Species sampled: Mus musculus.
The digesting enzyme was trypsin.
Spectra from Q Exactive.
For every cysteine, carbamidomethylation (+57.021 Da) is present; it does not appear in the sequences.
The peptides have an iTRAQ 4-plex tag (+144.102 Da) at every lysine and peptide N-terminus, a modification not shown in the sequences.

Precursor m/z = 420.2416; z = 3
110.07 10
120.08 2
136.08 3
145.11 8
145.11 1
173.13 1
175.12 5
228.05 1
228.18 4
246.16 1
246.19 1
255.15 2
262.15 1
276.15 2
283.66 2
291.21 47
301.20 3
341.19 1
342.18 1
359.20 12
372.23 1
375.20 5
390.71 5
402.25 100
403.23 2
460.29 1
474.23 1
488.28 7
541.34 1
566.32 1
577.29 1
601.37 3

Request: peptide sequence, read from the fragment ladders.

Neutral mass 1257.703 Da (precursor m/z 420.2416, 3+).

The y ions, taken from the C-terminus, build up from water plus a proton (19.018):
y1 175.12: +156.10 = R
y2 262.15: +87.03 = S
y3 359.20: +97.05 = P
y4 474.23: +115.03 = D
From the last y ion to the whole peptide (MH+): 784.48 = unidentified residues

b ladder (N-terminus first), start = proton (1.007):
b1 246.16: +245.15 = T with the terminal +144.10
b2 375.20: +129.04 = E
b3 488.28: +113.08 = L/I
b4 601.37: +113.09 = L/I

Given the precursor mass, the b ion at 601.37 and the y ion at 474.23 break bonds that are 184.12 apart: a gap that could be A + L/I

Sequence with mass gaps: TELL[184.12 Da]DPSR. Each L may be isoleucine.

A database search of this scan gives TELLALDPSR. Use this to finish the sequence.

Gap 184.12 -> AL (184.121)
Its calculated mass is 1257.705 Da, and the precursor gives 1257.703.

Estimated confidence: confident
Labelled peaks: 359.20: y3; 145.11: cleaved tag; 488.28: b3; 175.12: y1; 375.20: b2; 601.37: b4; 262.15: y2; 460.29: a3; 474.23: y4; 341.19: y3-H2O; 246.16: b1; 342.18: y3-NH3